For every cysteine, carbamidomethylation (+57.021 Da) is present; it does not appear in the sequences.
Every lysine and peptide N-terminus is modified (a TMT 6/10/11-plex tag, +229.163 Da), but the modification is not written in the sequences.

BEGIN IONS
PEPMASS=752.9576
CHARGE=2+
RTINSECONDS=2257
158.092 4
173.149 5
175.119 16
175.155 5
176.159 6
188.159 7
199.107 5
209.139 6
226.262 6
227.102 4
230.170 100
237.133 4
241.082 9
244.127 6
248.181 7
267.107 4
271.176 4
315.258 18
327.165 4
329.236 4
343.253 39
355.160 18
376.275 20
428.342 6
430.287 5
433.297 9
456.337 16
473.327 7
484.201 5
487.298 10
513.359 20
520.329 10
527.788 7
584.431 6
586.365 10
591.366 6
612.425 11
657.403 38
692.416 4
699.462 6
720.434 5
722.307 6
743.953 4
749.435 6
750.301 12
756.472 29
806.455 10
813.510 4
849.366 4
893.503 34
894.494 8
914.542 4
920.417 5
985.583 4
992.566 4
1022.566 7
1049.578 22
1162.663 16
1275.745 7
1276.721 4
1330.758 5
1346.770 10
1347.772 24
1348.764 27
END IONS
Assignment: LIGVSGGTASGK - very strong, 99%
Modifications: only the fixed ones
Molecular formula: C60[13C]8H119N15[15N]2O20
Theoretical neutral mass: 1503.9026 Da
Precursor error: -1.3 ppm
Backbone bonds with an ion: 11 of 11
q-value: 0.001
Precursor neutral mass: 1503.901 Da
Termini: one end was not made by the enzyme
Peaks accounted for: {"376.275": "y1 +K", "433.297": "y2 +G", "520.329": "y3 +S", "591.366": "y4 +A", "692.416": "y5 +T", "749.435": "y6 +G", "806.455": "y7 +G", "992.566": "y9 +VS", "1049.578": "y10 +G", "1162.663": "y11 +I", "343.253": "b1 +L", "456.337": "b2 +I", "513.359": "b3 +G", "612.425": "b4 +V", "699.462": "b5 +S", "813.510": "b7 +GG", "914.542": "b8 +T", "985.583": "b9 +A", "315.258": "a1", "428.342": "a2", "584.431": "a4", "743.953": "prec-H2O++", "244.127": "internal GVS", "230.170": "tag ion"}

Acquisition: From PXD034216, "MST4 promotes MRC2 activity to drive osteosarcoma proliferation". Sample species: Homo sapiens. Conditions of this sample: strain: SaOS-2; material: osteosarcoma cells; tmt mix: MST4 overexpression and empty vector control, three replicates each. For digestion, trypsin was used. Recorded with HCD fragmentation (instrument: Orbitrap Fusion).